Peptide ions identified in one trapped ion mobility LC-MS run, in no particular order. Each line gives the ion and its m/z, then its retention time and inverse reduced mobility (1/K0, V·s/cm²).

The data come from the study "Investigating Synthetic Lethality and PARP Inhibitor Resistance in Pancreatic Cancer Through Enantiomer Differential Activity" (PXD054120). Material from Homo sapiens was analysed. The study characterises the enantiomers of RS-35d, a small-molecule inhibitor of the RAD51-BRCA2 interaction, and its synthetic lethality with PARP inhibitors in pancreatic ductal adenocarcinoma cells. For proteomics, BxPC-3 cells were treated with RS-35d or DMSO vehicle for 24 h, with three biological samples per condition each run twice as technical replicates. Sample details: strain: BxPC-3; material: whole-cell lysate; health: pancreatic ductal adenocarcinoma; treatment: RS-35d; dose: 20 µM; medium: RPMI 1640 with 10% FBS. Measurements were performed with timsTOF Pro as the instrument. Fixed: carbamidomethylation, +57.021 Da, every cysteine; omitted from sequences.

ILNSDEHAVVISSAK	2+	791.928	23.7	1.082
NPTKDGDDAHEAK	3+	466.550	7.1	0.755
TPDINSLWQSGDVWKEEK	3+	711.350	42.0	0.962
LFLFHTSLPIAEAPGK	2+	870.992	44.3	1.133
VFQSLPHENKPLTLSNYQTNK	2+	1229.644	28.4	1.278
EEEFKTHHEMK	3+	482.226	7.7	0.769
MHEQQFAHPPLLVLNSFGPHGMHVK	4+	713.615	36.4	0.995
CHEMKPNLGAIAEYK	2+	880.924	26.0	1.106
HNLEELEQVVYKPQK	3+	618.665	31.3	0.915
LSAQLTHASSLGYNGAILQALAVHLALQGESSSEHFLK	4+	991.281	53.1	1.219
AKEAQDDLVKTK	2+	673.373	35.6	1.023
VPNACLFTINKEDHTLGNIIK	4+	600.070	38.3	0.868
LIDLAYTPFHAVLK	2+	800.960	45.1	1.115
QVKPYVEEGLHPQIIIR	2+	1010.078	32.2	1.194
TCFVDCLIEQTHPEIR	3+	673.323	41.3	0.935
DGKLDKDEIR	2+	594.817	13.3	0.940
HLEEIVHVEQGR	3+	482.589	21.0	0.815
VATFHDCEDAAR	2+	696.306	16.1	0.974
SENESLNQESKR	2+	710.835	10.7	0.986
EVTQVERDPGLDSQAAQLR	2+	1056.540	26.9	1.190